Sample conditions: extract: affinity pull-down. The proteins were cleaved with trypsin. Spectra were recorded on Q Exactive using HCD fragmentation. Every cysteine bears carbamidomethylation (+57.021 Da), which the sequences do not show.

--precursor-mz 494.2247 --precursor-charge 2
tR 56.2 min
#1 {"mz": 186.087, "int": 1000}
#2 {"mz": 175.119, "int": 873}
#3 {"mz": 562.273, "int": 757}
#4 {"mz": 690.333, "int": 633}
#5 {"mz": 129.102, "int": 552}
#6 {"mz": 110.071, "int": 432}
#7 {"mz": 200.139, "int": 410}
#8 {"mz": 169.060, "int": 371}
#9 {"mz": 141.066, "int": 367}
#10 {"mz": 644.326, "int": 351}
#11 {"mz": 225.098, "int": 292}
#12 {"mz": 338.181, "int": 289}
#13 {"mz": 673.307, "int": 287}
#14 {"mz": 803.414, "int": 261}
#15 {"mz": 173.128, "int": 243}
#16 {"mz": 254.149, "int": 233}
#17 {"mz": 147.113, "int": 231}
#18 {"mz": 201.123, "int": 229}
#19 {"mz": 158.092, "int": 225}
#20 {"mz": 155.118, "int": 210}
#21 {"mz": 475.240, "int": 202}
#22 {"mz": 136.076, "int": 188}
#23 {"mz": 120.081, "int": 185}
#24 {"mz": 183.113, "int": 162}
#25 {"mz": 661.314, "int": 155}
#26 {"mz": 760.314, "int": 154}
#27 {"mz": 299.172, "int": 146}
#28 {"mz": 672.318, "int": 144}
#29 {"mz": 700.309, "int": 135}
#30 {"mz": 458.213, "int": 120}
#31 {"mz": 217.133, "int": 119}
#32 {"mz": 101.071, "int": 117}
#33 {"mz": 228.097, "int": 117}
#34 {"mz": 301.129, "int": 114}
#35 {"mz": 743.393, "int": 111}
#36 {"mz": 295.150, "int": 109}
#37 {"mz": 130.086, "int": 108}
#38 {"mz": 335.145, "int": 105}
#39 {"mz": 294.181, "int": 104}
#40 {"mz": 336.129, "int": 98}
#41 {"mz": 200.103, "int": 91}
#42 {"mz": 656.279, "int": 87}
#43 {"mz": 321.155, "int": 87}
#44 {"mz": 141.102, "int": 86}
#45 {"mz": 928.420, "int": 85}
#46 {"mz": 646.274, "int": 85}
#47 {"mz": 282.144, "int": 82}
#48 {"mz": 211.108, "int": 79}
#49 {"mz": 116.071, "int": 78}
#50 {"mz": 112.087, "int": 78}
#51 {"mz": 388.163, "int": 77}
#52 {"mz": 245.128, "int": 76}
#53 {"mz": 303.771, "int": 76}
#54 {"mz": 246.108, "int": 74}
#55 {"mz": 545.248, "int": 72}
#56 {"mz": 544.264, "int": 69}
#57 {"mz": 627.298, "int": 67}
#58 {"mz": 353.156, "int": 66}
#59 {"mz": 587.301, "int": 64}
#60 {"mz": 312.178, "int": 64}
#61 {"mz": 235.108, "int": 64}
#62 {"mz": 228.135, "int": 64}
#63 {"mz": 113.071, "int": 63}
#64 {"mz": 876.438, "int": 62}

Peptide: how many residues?
The peptide has 8 residues.

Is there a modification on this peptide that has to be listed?
No modifications to list.

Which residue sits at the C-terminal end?
Arginine, written R.

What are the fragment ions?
{"y1 +R": 175.119, "y2 +H": 312.178, "y5 +SCS": 646.274, "y6 +N": 760.314, "b2 +NL": 228.135, "y1-NH3": 158.092, "y2-NH3": 295.150, "b2-NH3": 211.108, "a2": 200.139, "immonium H": 110.071, "immonium R-NH3": 112.087}

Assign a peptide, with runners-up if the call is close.
- NLNSCSHR, fairly high, 90%
Probable second peptide in the scan: ANIQSHYR/2 at m/z 494.75, with b2 186.087, b3 299.172, y2 338.181, y3 475.240, y4 562.273, y5 690.333, y6 803.414